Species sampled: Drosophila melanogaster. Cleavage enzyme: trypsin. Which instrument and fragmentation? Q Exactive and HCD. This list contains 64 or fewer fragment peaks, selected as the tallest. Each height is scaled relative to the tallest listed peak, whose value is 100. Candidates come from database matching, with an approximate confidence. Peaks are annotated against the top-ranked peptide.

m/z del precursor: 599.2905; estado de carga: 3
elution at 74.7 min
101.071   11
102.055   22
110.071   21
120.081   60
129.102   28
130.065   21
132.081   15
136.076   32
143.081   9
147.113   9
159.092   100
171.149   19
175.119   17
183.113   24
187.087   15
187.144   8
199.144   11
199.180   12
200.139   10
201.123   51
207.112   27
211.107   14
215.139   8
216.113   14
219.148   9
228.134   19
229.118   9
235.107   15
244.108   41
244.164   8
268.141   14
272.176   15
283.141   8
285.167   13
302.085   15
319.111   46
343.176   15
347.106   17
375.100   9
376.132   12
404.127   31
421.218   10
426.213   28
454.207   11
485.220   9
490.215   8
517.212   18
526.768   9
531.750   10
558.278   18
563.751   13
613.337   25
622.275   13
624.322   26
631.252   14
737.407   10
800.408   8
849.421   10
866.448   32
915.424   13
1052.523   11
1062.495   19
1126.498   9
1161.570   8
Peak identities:
  159.092 immonium W
  120.081 immonium F
  201.123 a2
  136.076 immonium Y
  102.055 a1
  110.071 immonium H
  1062.495 y8-CH4SO
  558.278 y4-CH4SO
  175.119 y1
  343.176 int(VGW)
  211.107 b2-H2O
  563.751 y8++
  622.275 y4
  915.424 y7-CH4SO
  454.207 b4-H2O
  421.218 y3-CH4SO
  531.750 y8-CH4SO++
  229.118 b2
  1126.498 y8
  485.220 y3
  800.408 y6-CH4SO
  490.215 y7++
  1161.570 y9-CH4SO
Top candidate: EVGWVVFDEIHYM(+15.99)R - 0.90
Monoisotopic mass: 1794.8399 Da
Order taken from the database: E1-V2, G3-V6, D8-I10, Y12-M13